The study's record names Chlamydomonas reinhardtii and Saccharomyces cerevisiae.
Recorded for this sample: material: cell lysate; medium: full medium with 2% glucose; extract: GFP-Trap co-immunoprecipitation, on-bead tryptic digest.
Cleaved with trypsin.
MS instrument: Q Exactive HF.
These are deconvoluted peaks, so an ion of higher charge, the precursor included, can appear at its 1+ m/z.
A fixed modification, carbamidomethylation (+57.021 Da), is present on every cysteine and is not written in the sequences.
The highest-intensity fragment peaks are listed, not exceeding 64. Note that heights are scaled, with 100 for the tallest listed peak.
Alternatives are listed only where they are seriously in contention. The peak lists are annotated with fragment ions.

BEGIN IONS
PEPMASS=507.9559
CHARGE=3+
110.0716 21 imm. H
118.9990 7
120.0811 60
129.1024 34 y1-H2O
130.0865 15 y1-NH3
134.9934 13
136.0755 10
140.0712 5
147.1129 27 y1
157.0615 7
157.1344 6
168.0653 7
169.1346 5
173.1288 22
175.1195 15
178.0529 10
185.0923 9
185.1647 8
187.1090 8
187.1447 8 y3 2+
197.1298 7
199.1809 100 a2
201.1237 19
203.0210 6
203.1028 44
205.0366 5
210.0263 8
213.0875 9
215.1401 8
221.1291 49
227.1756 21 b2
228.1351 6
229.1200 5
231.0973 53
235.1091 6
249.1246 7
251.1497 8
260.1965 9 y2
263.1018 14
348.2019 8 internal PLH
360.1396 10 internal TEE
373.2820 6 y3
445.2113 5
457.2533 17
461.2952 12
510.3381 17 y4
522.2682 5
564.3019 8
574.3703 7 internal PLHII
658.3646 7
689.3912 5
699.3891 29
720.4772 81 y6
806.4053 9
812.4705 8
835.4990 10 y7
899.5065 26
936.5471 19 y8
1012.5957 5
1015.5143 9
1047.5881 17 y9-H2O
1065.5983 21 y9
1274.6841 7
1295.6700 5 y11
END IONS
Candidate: LITEETDPLHIIK - 99%
Elemental formula: C69H116N16O22 | Calculated monoisotopic mass: 1520.8450 Da | Precursor mass error: +0.6 ppm | Intensity explained: 42% | Organism: Saccharomyces cerevisiae